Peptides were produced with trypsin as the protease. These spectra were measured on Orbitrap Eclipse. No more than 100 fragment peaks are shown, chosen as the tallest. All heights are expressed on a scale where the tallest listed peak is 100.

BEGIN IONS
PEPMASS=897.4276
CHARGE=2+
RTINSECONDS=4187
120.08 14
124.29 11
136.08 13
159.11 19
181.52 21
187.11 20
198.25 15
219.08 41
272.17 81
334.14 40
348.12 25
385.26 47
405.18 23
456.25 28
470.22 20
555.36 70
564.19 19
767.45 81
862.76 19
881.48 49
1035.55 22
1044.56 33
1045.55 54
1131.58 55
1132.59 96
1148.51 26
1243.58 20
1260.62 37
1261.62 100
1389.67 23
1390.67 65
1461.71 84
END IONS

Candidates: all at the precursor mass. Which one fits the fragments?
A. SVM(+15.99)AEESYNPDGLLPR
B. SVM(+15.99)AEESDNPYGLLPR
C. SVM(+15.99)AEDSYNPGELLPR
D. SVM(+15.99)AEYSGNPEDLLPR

The answer is SVM(+15.99)AEESYNPDGLLPR, option A.

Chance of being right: 99%
Labelled peaks:
- y7, 767.45
- y2, 272.17
- y5, 555.36
- y10, 1131.58
- y8, 881.48
- y3, 385.26
- internal M(+15.99)A, 219.08
- b3, 334.14
- y11, 1260.62
- y9, 1044.56
- internal M(+15.99)AE, 348.12
- y12, 1389.67
- b4, 405.18
- y11-NH3, 1243.58
- b2, 187.11
- a2, 159.11
- imm Y, 136.08